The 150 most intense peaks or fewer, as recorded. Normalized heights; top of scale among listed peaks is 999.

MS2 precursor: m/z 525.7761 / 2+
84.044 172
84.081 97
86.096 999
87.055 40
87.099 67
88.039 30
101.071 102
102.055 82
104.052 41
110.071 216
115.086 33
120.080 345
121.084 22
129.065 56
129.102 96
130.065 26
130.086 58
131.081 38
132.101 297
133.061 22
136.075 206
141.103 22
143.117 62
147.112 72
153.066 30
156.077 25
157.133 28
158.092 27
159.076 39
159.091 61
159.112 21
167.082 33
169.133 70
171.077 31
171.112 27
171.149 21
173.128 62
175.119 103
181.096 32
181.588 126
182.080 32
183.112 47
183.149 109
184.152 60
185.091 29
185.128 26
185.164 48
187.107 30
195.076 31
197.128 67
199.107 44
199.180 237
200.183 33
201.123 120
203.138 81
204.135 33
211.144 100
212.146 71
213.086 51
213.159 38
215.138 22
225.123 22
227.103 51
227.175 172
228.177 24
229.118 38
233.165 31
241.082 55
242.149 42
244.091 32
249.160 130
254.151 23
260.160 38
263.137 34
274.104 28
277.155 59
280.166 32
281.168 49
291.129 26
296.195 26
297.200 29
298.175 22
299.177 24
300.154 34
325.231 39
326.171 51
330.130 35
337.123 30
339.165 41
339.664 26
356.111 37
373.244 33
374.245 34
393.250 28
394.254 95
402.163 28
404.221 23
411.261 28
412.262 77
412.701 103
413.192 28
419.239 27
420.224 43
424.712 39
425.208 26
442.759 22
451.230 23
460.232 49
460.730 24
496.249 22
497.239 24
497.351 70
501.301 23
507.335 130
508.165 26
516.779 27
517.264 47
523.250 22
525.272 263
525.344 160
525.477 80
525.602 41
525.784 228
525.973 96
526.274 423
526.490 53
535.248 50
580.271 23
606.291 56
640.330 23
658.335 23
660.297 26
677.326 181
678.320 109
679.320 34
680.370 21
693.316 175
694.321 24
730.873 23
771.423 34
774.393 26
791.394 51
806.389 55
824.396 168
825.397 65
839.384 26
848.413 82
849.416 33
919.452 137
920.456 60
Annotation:
* 84.044 = Q-NH3 immonium
* 86.096 = L/I immonium
* 87.099 = L/I immonium 13C
* 88.039 = D immonium
* 101.071 = Q immonium
* 132.101 = y1
* 136.075 = Y immonium
* 185.128 = y2-H2O
* 203.138 = y2
* 242.149 = y3-H2O
* 249.160 = a2
* 260.160 = y3
* 274.104 = int TGD
* 277.155 = b2
* 373.244 = y4
* 402.163 = int TGDQ
* 501.301 = y5
* 517.264 = precursor-NH3^2+
* 660.297 = b6-H2O
* 774.393 = y8
* 791.394 = b7
* 848.413 = b8
* 849.416 = b8 13C
* 919.452 = b9
* 920.456 = b9 13C
Plausible peptides:
1. YITGDQLGAL: 0.55
2. other: 0.45

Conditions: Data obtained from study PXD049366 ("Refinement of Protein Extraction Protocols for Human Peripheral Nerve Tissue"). Sample: Homo sapiens. The digestion used trypsin. MS instrument: Orbitrap Eclipse | fragmentation: HCD.